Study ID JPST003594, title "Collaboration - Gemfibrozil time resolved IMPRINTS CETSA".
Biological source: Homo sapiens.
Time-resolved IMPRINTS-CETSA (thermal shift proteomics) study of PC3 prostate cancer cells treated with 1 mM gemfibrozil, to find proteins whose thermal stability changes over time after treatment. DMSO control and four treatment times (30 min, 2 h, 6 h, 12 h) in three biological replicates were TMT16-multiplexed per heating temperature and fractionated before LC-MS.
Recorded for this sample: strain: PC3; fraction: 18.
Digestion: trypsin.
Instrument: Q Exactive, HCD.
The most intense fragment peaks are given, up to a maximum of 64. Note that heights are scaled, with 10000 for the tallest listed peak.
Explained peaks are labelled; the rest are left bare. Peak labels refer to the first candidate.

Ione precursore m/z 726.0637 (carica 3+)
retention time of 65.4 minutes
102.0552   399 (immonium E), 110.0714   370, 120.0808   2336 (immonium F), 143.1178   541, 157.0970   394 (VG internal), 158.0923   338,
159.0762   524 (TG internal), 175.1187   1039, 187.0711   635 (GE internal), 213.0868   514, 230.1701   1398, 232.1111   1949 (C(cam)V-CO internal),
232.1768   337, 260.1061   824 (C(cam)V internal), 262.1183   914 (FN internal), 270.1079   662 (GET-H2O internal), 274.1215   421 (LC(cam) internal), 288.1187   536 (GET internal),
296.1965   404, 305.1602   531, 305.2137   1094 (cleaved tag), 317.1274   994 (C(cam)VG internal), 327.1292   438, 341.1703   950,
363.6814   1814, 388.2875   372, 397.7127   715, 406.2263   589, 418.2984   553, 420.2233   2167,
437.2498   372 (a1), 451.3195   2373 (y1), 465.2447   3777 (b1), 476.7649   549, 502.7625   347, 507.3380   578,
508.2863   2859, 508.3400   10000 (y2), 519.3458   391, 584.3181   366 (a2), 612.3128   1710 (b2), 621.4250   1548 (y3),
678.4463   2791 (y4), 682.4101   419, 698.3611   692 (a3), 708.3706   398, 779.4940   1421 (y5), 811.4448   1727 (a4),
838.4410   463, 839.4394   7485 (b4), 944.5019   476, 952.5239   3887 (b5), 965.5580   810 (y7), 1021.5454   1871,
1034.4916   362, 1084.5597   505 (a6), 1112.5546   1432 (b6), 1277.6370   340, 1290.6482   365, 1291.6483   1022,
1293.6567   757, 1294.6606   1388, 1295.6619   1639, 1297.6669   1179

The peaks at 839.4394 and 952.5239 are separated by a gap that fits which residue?
The residue matching the gap of 113.0845 is leucine or isoleucine (L/I), residue mass 113.0841.

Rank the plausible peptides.
* (tmtpro)-C(cam)FNILC(cam)VGETGIGK(tmtpro) [very strong]

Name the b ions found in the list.
b1, b2, b4, b5 and b6.

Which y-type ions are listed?
y1, y2, y3, y4, y5 and y7.